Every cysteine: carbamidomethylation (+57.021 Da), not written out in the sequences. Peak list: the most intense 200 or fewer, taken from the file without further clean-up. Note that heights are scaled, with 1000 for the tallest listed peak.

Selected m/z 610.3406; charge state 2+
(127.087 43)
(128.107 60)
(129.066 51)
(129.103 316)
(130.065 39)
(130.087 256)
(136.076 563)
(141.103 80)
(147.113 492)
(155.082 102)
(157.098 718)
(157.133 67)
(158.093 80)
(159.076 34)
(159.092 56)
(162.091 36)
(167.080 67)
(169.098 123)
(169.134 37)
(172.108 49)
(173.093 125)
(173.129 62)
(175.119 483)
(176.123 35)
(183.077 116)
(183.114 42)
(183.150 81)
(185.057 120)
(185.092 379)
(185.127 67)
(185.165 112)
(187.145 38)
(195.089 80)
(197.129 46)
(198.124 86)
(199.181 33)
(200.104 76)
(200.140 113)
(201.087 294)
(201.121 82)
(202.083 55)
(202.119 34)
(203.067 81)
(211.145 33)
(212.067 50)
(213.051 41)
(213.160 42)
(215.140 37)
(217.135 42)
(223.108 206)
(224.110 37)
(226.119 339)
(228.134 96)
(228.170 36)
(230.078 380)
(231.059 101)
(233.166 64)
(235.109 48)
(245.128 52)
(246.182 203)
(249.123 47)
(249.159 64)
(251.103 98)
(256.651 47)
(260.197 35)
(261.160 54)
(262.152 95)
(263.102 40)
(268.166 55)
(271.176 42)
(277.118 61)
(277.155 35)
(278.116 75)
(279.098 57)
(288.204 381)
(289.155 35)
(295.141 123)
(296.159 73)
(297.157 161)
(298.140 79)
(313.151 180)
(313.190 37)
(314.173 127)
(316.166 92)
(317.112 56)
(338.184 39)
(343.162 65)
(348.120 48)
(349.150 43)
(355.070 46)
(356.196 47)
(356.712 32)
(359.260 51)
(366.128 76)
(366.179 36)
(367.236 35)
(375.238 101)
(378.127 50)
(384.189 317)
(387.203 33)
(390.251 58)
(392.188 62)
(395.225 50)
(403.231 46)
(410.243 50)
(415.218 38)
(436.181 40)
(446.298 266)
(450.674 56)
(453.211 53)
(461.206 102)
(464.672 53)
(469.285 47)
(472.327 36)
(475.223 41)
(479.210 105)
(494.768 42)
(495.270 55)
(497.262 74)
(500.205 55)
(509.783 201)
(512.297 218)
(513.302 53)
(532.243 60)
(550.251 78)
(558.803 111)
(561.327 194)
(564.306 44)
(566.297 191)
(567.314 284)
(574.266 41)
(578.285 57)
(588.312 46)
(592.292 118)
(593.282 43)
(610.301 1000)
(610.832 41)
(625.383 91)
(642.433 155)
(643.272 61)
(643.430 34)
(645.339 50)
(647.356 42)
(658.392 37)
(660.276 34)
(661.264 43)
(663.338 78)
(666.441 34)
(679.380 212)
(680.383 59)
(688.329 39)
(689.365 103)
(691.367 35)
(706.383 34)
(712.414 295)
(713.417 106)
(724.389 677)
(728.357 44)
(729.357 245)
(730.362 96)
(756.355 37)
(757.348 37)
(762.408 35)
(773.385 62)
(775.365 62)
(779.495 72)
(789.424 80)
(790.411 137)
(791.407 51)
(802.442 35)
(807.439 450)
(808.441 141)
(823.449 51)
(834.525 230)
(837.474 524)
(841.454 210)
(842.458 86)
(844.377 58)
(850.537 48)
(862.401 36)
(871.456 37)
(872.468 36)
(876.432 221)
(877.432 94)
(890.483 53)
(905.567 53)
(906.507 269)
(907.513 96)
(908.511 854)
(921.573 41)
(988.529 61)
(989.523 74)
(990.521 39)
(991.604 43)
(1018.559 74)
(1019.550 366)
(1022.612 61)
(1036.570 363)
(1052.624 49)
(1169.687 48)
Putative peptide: EALVQLYDLR 99%
Modifications: none; Elemental formula: C55H90N14O17; Intensity explained: 17%; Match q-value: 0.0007; Protein's organism: Bombyx mori; Precursor neutral mass: 1218.667 Da; Residues the ladder does not order: E1-A2
Labelled peaks: 136.076 [imm. Y], 158.093 [y1-NH3], 173.093 [a2], 175.119 [y1], 176.123 [y1 13C], 183.077 [b2-H2O], 201.087 [b2], 271.176 [y2-NH3], 288.204 [y2], 296.159 [b3-H2O], 314.173 [b3], 403.231 [y3], 566.297 [y4], 679.380 [y5], 680.383 [y5 13C], 789.424 [y6-H2O], 790.411 [y6-NH3], 807.439 [y6], 808.441 [y6 13C], 906.507 [y7], 907.513 [y7 13C]

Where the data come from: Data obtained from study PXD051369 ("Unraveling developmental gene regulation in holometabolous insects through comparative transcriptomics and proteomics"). The biological source of the sample is Bombyx mori. Sample conditions: material: whole animal; time: pupa, day 3 post-pupation; stage: pupa. The sample was digested using trypsin. Spectra from Orbitrap Exploris 480, fragmentation method HCD.